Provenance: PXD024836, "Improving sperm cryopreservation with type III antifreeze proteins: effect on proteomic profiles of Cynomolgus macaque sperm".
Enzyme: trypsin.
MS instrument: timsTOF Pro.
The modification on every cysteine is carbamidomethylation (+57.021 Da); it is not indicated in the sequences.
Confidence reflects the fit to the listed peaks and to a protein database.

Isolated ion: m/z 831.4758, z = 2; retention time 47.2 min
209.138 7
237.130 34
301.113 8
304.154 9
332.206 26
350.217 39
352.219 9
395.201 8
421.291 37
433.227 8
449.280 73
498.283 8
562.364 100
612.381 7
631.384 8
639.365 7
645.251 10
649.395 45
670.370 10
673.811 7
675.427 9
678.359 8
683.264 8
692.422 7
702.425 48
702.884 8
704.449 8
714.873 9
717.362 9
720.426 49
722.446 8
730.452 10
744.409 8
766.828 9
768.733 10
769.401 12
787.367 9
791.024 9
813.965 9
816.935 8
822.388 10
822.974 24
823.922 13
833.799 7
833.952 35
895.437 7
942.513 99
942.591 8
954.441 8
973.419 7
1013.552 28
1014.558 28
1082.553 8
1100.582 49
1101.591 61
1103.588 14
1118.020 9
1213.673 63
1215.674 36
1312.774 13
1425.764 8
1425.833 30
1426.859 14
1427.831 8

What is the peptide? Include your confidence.
HVIVLSAPDTVLIER
P(correct): 99%

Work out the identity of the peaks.
304.15	y2
730.45	y6
942.51	y8
1013.55	y9
1100.58	y10
1213.67	y11
1425.83	y13
237.13	b2
350.22	b3
449.28	b4
562.36	b5
649.40	b6
720.43	b7
744.41	b14^2
612.38	y5-NH3
498.28	y9-H2O^2
1082.55	y10-H2O
332.21	b3-H2O
631.38	b6-H2O
702.43	b7-H2O
209.14	a2
421.29	a4
822.97	precursor-NH3^2
639.37	int(PDTVLI)
1014.56	y9 13C
1101.59	y10 13C

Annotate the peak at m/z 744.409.
At m/z 744.409: b14^2, corresponding to the first 14 residues (HVIVLSAPDTVLIE), charge 2+.

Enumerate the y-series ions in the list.
y2, y6, y8, y9, y10, y11 and y13.

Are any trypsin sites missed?
No site was missed.

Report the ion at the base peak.
m/z 562.364 is due to b5, that is, the first 5 residues (HVIVL), charge 1+.